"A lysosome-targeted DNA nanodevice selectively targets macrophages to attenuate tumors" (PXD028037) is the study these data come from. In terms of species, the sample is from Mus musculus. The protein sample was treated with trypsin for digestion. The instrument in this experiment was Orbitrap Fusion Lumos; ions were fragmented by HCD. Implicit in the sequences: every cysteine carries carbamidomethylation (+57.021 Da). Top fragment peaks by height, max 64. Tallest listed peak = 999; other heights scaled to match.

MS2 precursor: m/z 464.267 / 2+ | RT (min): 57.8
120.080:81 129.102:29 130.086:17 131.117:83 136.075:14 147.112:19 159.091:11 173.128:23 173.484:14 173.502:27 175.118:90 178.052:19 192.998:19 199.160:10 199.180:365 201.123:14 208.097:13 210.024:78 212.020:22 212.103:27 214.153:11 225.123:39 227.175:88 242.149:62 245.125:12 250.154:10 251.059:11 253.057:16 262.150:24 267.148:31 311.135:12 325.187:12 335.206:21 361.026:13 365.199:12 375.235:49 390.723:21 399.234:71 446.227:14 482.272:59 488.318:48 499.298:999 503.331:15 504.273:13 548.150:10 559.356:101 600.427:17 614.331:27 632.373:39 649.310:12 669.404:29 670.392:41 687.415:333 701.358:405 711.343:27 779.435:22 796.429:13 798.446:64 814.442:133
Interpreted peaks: [(175.118, "y1"), (499.298, "y4"), (250.154, "y4(2+)"), (614.331, "y5"), (701.358, "y6"), (814.442, "y7"), (227.175, "b2"), (482.272, "y4-17"), (796.429, "y7-18"), (199.180, "a2"), (173.128, "internal LS-28"), (201.123, "internal LS"), (212.103, "internal PN"), (325.187, "internal PNI")]
Interpretation: ILSDPNIR, probability 99%
PTMs: none | Theoretical neutral mass: 926.5185 Da | Intensity explained: 58% | Bonds covered: 5 of 7 | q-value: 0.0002 | Measured neutral mass: 926.519 Da | Order taken from the database: P5-I7